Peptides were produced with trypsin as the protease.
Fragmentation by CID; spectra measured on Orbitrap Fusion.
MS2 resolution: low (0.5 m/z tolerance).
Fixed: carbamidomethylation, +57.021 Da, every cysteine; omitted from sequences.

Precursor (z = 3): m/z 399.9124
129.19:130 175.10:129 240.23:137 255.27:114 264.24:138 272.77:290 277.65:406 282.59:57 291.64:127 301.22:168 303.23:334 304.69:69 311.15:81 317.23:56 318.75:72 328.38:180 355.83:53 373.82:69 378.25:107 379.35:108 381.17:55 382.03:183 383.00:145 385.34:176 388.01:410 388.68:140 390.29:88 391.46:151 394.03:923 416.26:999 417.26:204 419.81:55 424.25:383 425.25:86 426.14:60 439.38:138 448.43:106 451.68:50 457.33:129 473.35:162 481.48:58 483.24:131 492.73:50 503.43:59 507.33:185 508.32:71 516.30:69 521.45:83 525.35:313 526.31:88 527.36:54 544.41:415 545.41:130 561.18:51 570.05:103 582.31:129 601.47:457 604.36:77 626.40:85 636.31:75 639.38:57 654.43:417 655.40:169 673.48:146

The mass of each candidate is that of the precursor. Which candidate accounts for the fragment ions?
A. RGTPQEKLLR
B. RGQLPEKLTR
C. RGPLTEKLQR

Option C.

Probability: 99%
Fragment annotation: y3 (416.26), parent-H2O+++ (394.03), b6 (654.43), y4 (544.41), y6++ (388.01), b4 (424.25), y2 (303.23), b5 (525.35), y4++ (272.77), y3 iso1 (417.26), b5-H2O (507.33), b6 iso1 (655.40), y5 (673.48), a1 (129.19), y4 iso1 (545.41), y1 (175.10), b8++ (448.43), b5 iso1 (526.31), b4 iso1 (425.25), y9++ (521.45), b3 (311.15), b6-H2O++ (318.75), b9-H2O++ (503.43)